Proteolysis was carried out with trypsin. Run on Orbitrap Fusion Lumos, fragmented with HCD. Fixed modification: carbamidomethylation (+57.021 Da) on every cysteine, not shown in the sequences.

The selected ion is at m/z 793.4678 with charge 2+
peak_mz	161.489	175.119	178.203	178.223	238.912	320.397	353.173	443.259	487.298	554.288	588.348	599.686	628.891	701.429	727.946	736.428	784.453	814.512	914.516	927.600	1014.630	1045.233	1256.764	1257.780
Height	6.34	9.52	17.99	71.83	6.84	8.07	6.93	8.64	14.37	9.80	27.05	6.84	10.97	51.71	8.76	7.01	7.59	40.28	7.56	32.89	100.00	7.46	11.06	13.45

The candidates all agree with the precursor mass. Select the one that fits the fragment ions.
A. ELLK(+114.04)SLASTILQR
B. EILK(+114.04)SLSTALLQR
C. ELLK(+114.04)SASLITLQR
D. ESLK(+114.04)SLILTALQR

Best fit: D

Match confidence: firm, 99%
Assigned peaks: y1+ at 175.119 | b7++ at 443.259 | y4+ at 487.298 | b4-H2O+ at 554.288 | y5+ at 588.348 | y10++ at 628.891 | y6+ at 701.429 | prec-H2O++ at 784.453 | y7+ at 814.512 | y8+ at 927.600 | y9+ at 1014.630 | y10+ at 1256.764